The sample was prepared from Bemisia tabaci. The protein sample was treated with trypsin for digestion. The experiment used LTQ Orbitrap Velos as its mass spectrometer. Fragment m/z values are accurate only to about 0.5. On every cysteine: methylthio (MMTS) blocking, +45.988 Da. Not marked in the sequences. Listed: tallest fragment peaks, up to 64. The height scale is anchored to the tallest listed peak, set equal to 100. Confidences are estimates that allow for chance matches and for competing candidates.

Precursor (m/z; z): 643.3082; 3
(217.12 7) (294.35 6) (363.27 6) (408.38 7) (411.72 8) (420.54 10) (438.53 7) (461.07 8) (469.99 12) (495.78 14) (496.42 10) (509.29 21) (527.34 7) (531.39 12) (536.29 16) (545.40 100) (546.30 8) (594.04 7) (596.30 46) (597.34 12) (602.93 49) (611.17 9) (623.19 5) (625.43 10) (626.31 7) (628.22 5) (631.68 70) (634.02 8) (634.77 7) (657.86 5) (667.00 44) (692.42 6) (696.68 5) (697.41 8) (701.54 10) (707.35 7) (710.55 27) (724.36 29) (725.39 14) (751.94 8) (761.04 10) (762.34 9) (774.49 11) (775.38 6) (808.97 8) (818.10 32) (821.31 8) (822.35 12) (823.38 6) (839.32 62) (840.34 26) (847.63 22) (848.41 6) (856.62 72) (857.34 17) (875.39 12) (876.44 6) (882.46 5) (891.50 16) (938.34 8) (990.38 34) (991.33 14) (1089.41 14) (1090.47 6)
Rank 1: SEYRPELDVDQSTNFK
Chance of being right: 99%
Theoretical neutral mass: 1926.8959 Da
Precursor error: +3.5 ppm
Matched intensity: 77%
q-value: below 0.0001
Organism: Bemisia tabaci
Neutral mass: 1926.903 Da
Fragment assignments: 217.12 b2, 469.99 y8++, 495.78 b8++, 509.29 y4, 527.34 y9++, 536.29 b4 or b9-H2O++, 545.40 b9++, 596.30 y5, 597.34 y5 M+1, 602.93 b10++, 657.86 b11-H2O++, 667.00 b11++, 696.68 y12++, 701.54 b12-H2O++, 707.35 y6-NH3, 710.55 b12++, 724.36 y6, 725.39 y6 M+1, 751.94 b13-H2O++, 761.04 b13++, 762.34 b6, 808.97 b14-H2O++, 818.10 b14++, 821.31 y7-H2O, 822.35 y7-NH3, 823.38 y7-NH3 M+1, 839.32 y7, 840.34 y7 M+1, 847.63 y14-H2O++, 856.62 y14++, 857.34 b7-H2O, 875.39 b7, 876.44 b7 M+1, 882.46 b15-H2O++, 891.50 b15++, 938.34 y8, 990.38 b8, 991.33 b8 M+1, 1089.41 b9, 1090.47 b9 M+1